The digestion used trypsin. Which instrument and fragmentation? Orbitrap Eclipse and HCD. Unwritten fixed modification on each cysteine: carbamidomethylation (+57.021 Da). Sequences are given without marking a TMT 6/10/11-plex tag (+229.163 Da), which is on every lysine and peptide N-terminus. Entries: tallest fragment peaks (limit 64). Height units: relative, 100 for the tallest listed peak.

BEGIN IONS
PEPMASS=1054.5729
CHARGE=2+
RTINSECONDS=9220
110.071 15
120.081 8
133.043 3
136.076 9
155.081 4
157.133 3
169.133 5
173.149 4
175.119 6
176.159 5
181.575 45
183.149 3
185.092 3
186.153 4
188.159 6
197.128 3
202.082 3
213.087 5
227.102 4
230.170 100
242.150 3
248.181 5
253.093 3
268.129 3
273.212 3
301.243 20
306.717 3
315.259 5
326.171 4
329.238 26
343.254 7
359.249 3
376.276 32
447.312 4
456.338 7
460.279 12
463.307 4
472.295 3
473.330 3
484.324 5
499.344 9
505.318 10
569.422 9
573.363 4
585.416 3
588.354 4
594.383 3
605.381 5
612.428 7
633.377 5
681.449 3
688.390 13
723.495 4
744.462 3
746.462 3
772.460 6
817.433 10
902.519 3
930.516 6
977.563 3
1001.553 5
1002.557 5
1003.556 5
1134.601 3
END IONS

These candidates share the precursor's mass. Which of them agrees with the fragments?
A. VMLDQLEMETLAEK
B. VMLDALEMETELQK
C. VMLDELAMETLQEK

Best fit: C

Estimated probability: 99%
Interpreted peaks: 230.17 -> intact tag, 301.24 -> a1, 329.24 -> b1, 359.25 -> y1-NH3, 376.28 -> y1, 460.28 -> b2, 505.32 -> y2, 573.36 -> b3, 633.38 -> y3, 688.39 -> b4, 746.46 -> y4, 817.43 -> b5, 902.52 -> a6, 930.52 -> b6, 1001.55 -> b7, 1002.56 -> b7 13C, 1003.56 -> b7 13C2